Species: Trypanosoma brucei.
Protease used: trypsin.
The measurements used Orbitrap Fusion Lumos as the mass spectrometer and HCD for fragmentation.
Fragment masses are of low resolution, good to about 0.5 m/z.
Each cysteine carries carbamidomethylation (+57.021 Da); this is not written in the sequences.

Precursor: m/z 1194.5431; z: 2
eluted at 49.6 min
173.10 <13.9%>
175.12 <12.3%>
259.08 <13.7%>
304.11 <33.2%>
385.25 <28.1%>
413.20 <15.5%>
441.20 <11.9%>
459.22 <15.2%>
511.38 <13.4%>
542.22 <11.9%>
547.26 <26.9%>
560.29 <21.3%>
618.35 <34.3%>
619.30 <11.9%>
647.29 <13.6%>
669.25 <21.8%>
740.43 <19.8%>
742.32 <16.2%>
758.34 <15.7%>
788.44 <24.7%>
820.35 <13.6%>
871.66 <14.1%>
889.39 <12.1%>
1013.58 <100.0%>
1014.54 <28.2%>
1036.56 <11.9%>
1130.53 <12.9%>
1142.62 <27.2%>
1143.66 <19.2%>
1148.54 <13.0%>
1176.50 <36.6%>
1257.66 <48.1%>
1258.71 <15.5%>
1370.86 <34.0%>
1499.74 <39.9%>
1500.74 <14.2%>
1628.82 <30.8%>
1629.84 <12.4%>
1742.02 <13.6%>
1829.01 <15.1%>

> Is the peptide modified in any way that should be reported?
No, there is none to report.

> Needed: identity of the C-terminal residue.
R, arginine.

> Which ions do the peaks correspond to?
* 175.12 = y1 +R
* 304.11 = y2 +E
* 547.26 = y5 +GAD
* 618.35 = y6 +A
* 788.44 = y8 +GL
* 1013.58 = y10 +PQ
* 1142.62 = y11 +E
* 1257.66 = y12 +D
* 1370.86 = y13 +L
* 1499.74 = y14 +E
* 1628.82 = y15 +E
* 1742.02 = y16 +L
* 871.66 = y16²⁺
* 1829.01 = y17 +S
* 173.10 = b2 +TA
* 560.29 = b5 +EEE
* 647.29 = b6 +S
* 889.39 = b8 +LE
* 413.20 = b4-H2O
* 542.22 = b5-H2O
* 742.32 = b7-H2O
* 1014.54 = y10 M+1
* 1143.66 = y11 M+1
* 1258.71 = y12 M+1
* 1500.74 = y14 M+1
* 1629.84 = y15 M+1

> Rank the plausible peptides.
TAEEESLEELDEPQGLAGADER
Match confidence: 99%
Also possible: -

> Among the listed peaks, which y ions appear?
y1, y2, y5, y6, y8, y10, y11, y12, y13, y14, y15, y16 and y17.

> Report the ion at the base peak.
m/z 1013.58 is identified as y10, representing the last 10 residues (PQGLAGADER), charge 1+.

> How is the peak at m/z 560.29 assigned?
That peak, m/z 560.29, is b5: the first 5 residues (TAEEE), charge 1+.

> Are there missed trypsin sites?
The peptide contains none.